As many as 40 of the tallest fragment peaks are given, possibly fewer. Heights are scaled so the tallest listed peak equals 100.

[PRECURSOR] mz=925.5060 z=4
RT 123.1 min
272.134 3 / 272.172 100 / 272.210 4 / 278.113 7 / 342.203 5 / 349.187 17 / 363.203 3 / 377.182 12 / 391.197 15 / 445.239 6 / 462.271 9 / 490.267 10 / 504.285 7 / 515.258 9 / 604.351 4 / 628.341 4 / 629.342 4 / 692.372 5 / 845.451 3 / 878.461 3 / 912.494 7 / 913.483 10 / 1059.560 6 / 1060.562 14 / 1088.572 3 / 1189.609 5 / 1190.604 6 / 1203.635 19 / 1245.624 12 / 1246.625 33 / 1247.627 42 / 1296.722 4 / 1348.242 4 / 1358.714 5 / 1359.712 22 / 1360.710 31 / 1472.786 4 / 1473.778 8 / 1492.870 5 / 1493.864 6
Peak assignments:
mz,ion
692.37,y6
1203.64,y11
1348.24,y24++
342.20,b3
1088.57,y10-H2O
Leading candidate: LLDAVDTYIPVPTRDLDKPFLLPVESVYSIPGR
Certainty: possible
Other contenders: n/a
Neutral mass: 3697.995 Da
Another precursor seems to contribute: VGGYILGEFGNLIAGDPR (2+, m/z 924.49): y2 272.17, b4 377.18, b5 490.27, y5 515.26, y6 628.34, y9 912.49, y10 1059.56, y12 1245.62, y13 1358.71

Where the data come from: Sample origin: Mus musculus. The proteins were cleaved with trypsin. The instrument was Orbitrap Exploris 480, and the fragmentation method was HCD.